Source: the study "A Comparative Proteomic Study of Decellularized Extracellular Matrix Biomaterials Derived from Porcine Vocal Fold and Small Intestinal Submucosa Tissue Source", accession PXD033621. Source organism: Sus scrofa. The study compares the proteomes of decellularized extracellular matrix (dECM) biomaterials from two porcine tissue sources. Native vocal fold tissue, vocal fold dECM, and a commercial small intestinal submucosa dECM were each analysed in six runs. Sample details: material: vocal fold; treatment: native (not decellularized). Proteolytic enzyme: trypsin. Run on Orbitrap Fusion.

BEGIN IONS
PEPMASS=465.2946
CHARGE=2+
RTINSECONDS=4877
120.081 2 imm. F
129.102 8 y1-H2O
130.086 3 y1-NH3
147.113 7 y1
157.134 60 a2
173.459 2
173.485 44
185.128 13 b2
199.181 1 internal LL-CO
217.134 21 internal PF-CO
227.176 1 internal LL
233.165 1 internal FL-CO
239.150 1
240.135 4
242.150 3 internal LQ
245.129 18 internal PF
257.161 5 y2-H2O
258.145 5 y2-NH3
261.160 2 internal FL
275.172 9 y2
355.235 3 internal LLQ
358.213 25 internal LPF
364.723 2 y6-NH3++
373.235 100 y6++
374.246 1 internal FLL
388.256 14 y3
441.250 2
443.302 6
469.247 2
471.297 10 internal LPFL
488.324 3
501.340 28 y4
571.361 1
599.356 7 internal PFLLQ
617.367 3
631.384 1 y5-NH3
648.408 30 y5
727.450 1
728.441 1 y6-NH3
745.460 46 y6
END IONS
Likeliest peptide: ALPFLLQK
Match confidence: 0.99
Modified residues: none
Bonds covered: 6 of 7
Observed mass: 928.575 Da
Residues whose order the peaks leave open: A1-L2